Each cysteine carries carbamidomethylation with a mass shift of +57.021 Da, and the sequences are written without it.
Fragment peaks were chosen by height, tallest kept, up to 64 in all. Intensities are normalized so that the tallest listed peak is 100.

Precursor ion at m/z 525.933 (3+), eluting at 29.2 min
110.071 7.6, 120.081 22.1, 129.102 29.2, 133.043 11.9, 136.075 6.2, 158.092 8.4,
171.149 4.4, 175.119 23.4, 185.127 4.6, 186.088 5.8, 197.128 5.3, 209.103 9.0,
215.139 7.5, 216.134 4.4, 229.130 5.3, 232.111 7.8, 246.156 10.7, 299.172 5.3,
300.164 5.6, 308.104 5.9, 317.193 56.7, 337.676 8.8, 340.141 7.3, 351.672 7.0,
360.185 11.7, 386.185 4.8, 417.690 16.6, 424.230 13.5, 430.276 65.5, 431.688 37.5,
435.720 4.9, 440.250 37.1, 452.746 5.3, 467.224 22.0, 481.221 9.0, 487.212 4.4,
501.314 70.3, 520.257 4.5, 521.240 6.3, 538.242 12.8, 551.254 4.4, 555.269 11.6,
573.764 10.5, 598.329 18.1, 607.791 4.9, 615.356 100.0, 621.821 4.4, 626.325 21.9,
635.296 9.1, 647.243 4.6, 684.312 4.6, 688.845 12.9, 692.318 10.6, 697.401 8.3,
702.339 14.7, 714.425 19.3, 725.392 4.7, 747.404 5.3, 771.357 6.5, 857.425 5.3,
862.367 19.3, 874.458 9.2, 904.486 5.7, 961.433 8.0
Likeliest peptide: SKAHMFCVNALAAR
Reliability: 0.99
Alternatives: none in contention
Chemical formula: C67H110N22O18S2
Monoisotopic mass: 1574.7810 Da
Matched intensity: 70%
Cleavages seen: 11 of 13
Neutral mass: 1574.777 Da
Stretches of unproven order: S1-K2, A3-H4
Peak annotations: 110.071 = H immonium, 120.081 = F immonium, 133.043 = C(cam) immonium, 158.092 = y1-NH3, 175.119 = y1, 185.127 = int(AL), 186.088 = int(NA), 209.103 = int(AH), 216.134 = b2, 229.130 = y2-NH3, 246.156 = y2, 299.172 = int(NAL), 300.164 = y3-NH3, 308.104 = int(FC), 317.193 = y3, 340.141 = int(AHM), 351.672 = b6²⁺, 424.230 = b4, 430.276 = y4, 431.688 = b7²⁺, 481.221 = b8²⁺, 487.212 = int(AHMF), 501.314 = y5, 520.257 = prec-NH3³⁺, 538.242 = b9²⁺, 555.269 = b5, 573.764 = b10²⁺, 598.329 = y6-NH3, 615.356 = y6, 697.401 = y7-NH3, 702.339 = b6, 714.425 = y7, 857.425 = y8-NH3, 862.367 = b7, 874.458 = y8, 961.433 = b8

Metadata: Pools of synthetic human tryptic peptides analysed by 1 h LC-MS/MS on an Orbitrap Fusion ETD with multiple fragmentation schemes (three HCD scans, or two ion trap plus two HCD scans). Recorded for this sample: run type: standard. Fragmentation was carried out by HCD. Origin: chemical peptide synthesis.